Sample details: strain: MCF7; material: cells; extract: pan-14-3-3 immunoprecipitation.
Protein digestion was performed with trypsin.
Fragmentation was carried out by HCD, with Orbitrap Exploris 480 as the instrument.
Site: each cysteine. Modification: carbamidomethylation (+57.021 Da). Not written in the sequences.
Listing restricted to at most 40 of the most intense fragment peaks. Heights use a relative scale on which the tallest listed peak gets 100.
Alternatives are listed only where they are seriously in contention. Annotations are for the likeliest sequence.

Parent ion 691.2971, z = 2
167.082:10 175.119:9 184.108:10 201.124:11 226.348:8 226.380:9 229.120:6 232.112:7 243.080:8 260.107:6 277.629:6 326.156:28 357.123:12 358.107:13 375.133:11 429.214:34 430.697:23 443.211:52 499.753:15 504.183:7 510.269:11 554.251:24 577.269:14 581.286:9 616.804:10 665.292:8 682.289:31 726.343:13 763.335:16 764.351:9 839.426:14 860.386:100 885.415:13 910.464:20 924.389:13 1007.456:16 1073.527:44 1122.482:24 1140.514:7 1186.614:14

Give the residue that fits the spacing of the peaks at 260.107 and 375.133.
The peaks are 115.026 apart, matching aspartate (D) with residue mass 115.027.

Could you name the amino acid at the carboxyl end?
Arginine, R.

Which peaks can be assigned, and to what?
- y8, 860.386
- p-H2O^2+, 682.289
- y10, 1122.482
- y8^2+, 430.697
- y7, 763.335
- y9, 1007.456
- y5, 577.269
- b3-NH3, 358.107
- b3-H2O, 357.123
- b3, 375.133
- y1, 175.119
- b2-NH3, 243.080
- a2, 232.112
- b2, 260.107

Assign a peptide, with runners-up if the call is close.
QMDFPGESSNNR - 99%
Likely co-fragmented peptide: RHEMPPHIYAITDTAYR (3+, m/z 691.01): y4 510.269, b4 554.251, y6 726.343, y7 839.426, b7 885.415, y8 910.464, y9 1073.527, y10 1186.614